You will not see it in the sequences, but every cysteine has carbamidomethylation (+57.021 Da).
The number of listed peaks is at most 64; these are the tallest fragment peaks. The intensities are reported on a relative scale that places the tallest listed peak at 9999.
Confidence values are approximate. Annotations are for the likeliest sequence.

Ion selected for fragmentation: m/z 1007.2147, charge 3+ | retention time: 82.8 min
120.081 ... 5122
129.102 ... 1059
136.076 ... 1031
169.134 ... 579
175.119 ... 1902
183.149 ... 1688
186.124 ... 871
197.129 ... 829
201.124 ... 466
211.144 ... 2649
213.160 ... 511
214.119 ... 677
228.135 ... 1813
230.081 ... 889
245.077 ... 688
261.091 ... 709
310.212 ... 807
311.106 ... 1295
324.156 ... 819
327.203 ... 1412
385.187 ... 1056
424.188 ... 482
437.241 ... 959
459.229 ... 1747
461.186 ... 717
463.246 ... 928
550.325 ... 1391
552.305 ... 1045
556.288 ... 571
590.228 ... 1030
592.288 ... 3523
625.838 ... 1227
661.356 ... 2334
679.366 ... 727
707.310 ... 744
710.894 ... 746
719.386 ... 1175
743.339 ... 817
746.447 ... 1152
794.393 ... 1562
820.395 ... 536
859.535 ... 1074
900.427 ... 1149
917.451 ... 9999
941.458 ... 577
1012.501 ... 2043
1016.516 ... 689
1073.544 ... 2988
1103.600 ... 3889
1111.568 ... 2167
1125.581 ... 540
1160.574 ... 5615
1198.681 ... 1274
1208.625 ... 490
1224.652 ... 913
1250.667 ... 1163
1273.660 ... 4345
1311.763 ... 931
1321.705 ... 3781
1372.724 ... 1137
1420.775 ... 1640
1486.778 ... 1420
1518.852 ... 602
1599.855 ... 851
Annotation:
m/z 175.12: y1 +R
m/z 463.25: y3 +CK
m/z 592.29: y4 +E
m/z 707.31: y5 +D
m/z 820.40: y6 +L
m/z 917.45: y7 +P
m/z 459.23: y7++
m/z 1016.52: y8 +V
m/z 1073.54: y9 +G
m/z 1160.57: y10 +S
m/z 1273.66: y11 +L
m/z 1372.72: y12 +V
m/z 1486.78: y13 +N
m/z 1599.86: y14 +L
m/z 211.14: b2 +IP
m/z 310.21: b3 +V
m/z 746.45: b7
m/z 859.54: b8 +I
m/z 1103.60: b10 +ED
m/z 1250.67: b11 +F
m/z 1321.71: b12 +A
m/z 1420.78: b13 +V
m/z 900.43: y7-NH3
m/z 183.15: a2
m/z 169.13: PV-CO internal
m/z 186.12: NV-CO internal
m/z 197.13: PV internal
m/z 201.12: LS internal
m/z 213.16: VL internal
m/z 214.12: NV internal
m/z 228.14: LN internal
m/z 245.08: ED internal
m/z 324.16: PPE internal
m/z 327.20: VLN internal
m/z 437.24: PPEL internal
m/z 550.33: PPELI internal
m/z 679.37: PPELIE internal
m/z 743.34: PLDECK internal
m/z 120.08: imm(F)
Candidate peptides: {"IPVPPELIEDFAVLNVLSGVPLDECKR": "fairly confident, 95%"}
Modifications: only the fixed ones; Molecular formula: C137H223N33O41S; Error: +4.1 ppm; Bonds covered: 20 of 26; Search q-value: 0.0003; Protein: DnaJ domain protein (TDE_0961, Q73P38); Neutral mass: 3018.622 Da; Residues the ladder does not order: I1-P2, P4-L7, E9-D10, C25-K26

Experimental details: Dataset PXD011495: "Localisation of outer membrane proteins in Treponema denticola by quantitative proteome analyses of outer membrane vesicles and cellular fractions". The sample was obtained from Treponema denticola ATCC 35405. Enzymatic digestion was performed using trypsin. Fragmentation was carried out by HCD, with Q Exactive as the instrument.